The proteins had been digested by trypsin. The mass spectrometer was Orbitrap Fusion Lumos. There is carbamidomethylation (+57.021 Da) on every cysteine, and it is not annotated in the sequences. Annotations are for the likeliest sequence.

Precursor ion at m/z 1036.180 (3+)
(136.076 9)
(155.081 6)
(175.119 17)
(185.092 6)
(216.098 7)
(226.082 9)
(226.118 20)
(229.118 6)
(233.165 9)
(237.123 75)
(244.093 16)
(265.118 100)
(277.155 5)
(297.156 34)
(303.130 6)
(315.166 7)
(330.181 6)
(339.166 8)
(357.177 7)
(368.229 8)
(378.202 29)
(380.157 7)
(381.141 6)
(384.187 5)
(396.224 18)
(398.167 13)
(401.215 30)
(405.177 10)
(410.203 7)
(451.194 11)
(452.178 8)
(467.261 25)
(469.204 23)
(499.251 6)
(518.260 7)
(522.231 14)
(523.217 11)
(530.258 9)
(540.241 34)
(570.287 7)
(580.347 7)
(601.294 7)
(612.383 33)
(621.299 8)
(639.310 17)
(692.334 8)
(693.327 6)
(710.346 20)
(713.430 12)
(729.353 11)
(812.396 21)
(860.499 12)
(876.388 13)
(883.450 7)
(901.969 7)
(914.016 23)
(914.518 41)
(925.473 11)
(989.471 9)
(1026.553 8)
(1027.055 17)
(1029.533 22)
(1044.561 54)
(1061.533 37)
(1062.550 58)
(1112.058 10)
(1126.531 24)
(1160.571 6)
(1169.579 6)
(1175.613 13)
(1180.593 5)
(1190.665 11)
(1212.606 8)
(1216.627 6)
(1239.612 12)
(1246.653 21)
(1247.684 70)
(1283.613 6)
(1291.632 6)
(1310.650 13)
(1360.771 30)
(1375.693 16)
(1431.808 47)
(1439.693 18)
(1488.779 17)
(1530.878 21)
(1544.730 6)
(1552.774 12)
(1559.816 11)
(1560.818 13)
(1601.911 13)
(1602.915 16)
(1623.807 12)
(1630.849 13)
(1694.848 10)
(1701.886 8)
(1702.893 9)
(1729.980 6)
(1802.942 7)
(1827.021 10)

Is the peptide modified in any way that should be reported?
Yes, it is modified: oxidation on M23.

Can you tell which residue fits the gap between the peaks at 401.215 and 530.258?
The observed gap, 129.043, agrees with the residue mass of glutamate (E), 129.043.

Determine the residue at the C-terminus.
It is arginine (R).

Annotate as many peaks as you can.
136.076 imm(Y); 175.119 y1; 237.123 a2; 265.118 b2; 303.130 internal-SNT; 315.166 internal-ATAA; 357.177 internal-TPSA; 378.202 b3; 384.187 y3-NH3; 401.215 y3; 499.251 internal-PSATAA; 530.258 y4; 601.294 y5; 729.353 y6; 876.388 y7; 883.450 y16^2; 925.473 y8-CH4SO; 989.471 y8; 1029.533 y20-CH4SO^2; 1061.533 y20^2; 1112.058 y21^2; 1126.531 y9; 1160.571 y22-NH3^2; 1175.613 y10-CH4SO; 1180.593 b23-H2O^2; 1212.606 y23^2; 1239.612 y10; 1246.653 y11-CH4SO; 1291.632 y25^2; 1310.650 y11; 1375.693 y12-CH4SO; 1439.693 y12; 1488.779 y13-CH4SO; 1552.774 y13; 1559.816 y14-CH4SO; 1560.818 y14-CH4SO isotope; 1623.807 y14; 1630.849 y15-CH4SO; 1694.848 y15; 1701.886 y16-CH4SO; 1702.893 y16-CH4SO isotope; 1802.942 y17-CH4SO

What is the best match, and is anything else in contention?
TYIFSASNTPSATAAALEALHIM(ox)QAEPER
Est. probability: 99%